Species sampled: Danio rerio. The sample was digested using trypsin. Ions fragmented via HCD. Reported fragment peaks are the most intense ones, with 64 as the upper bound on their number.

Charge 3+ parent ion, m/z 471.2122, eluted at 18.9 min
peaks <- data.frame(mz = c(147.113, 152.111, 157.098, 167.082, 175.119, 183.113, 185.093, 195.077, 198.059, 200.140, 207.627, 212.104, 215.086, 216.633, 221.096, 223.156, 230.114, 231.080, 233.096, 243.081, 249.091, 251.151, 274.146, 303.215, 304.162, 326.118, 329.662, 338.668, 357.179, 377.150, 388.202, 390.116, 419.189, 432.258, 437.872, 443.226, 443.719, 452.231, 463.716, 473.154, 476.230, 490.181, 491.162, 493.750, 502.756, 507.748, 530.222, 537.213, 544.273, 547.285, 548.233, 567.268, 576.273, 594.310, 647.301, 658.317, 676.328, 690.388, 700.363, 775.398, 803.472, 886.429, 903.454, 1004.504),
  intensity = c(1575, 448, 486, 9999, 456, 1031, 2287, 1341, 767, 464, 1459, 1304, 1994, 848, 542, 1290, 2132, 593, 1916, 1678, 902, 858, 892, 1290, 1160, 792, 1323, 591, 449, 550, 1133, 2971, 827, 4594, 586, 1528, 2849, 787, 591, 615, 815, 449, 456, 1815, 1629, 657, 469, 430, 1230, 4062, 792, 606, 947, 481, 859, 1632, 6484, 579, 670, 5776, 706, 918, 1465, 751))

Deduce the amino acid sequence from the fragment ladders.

At charge 3+, a precursor m/z of 471.2122 gives a neutral mass of 1410.615 Da.

In the y series, reading runs from the C-terminus and begins at water plus a proton (19.018):
y1 147.113: +128.095 = K
y2 303.215: +156.102 = R
y3 432.258: +129.043 = E
y4 547.285: +115.027 = D
y5 676.328: +129.043 = E
y6 775.398: +99.070 = V
y7 903.454: +128.056 = Q
y8 1004.504: +101.050 = T
Between the last y ion and the whole peptide (MH+): 407.12 = a gap, not read here

Together the steps give [407.12 Da]TQVEDERK, with each open stretch written as its mass.

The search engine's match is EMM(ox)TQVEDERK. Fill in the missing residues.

407.12: EMM(ox), 407.118 by calculation
Total: 1410.612 Da calculated, 1410.615 Da from the precursor.

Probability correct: 99%
Assigned peaks:
- y1, 147.113
- y2²⁺, 152.111
- y3-H2O²⁺, 207.627
- internal TQ-H2O, 212.104
- y3²⁺, 216.633
- internal M(ox)T-CO, 221.096
- internal TQ, 230.114
- internal M(ox)T-H2O, 231.080
- a2, 233.096
- b2-H2O, 243.081
- internal M(ox)T, 249.091
- y4²⁺, 274.146
- y2, 303.215
- y5-H2O²⁺, 329.662
- y5²⁺, 338.668
- internal QVE, 357.179
- internal M(ox)TQ, 377.150
- y6²⁺, 388.202
- b3-H2O, 390.116
- y3, 432.258
- y7-H2O²⁺, 443.226
- y7-NH3²⁺, 443.719
- y7²⁺, 452.231
- b4-H2O, 491.162
- y8-H2O²⁺, 493.750
- y8²⁺, 502.756
- internal EDER, 530.222
- y9-CH4SO²⁺, 544.273
- y4, 547.285
- y9-H2O²⁺, 567.268
- y9²⁺, 576.273
- y5-H2O, 658.317
- y5, 676.328
- y6, 775.398
- y7-NH3, 886.429
- y7, 903.454
- y8, 1004.504